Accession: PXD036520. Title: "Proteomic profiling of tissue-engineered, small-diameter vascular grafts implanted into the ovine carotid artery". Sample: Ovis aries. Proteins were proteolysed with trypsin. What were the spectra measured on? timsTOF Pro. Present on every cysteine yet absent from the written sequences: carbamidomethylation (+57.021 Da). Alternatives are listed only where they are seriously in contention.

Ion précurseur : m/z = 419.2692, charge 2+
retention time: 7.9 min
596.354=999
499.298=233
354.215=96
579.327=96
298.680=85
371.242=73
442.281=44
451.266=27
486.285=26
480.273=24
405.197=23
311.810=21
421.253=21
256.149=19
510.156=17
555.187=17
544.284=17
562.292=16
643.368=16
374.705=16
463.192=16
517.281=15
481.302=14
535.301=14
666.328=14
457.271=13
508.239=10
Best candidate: LKPGAPVR (0.99)
PTMs: none; Molecular formula: C38H68N12O9; Calculated mass: 836.5232 Da; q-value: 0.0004; Precursor neutral mass: 836.524 Da; Stretches of unproven order: L1-K2, P6-R8
Fragment annotation: 298.680 y6 2+, 354.215 y3-NH3, 371.242 y3, 442.281 y4, 499.298 y5, 579.327 y6-NH3, 596.354 y6